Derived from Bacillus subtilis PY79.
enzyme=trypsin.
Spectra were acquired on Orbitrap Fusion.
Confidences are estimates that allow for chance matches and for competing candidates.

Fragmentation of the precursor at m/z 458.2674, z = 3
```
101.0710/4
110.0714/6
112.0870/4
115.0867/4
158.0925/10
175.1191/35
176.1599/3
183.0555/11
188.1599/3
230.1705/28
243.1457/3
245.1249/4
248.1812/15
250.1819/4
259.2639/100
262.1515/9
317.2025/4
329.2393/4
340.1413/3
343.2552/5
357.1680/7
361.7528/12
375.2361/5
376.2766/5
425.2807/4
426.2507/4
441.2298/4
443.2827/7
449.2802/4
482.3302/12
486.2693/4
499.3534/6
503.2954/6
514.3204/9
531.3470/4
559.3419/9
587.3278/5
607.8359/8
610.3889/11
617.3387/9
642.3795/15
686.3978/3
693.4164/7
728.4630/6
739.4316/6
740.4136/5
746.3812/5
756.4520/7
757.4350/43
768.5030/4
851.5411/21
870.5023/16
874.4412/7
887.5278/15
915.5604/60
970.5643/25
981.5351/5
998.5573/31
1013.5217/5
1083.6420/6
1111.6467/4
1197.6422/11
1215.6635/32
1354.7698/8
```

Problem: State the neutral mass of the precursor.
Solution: Mass (neutral) 1371.780 Da, computed as (m/z − 1.00728) × 3.

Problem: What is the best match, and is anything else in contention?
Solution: [+229.1629]-LRQENQISR (99%)

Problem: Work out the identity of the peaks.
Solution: imm. Q (101.0710), imm. R-NH3 (112.0870), y1-NH3 (158.0925), y1 (175.1191), whole tag (230.1705), y4-H2O 2+ (243.1457), y2-NH3 (245.1249), b2 2+ (250.1819), y2 (262.1515), b1 (343.2552), y3 (375.2361), b2-NH3 (482.3302), y4-NH3 (486.2693), b2 (499.3534), y4 (503.2954), b3-NH3 (610.3889), y5 (617.3387), a4 (728.4630), b4-NH3 (739.4316), y6 (746.3812), b4 (756.4520), b5 (870.5023), y7 (874.4412), a6 (970.5643), b6-NH3 (981.5351), b6 (998.5573), y8-NH3 (1013.5217), b7 (1111.6467)

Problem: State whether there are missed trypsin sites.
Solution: Uncut after R2; total 1.

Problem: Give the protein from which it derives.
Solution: Sporulation integral membrane protein YlbJ (ylbJ, O34765), residues 107 to 115.

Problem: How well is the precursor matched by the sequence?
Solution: With a calculated m/z of 458.2668, the error comes to +1.3 ppm.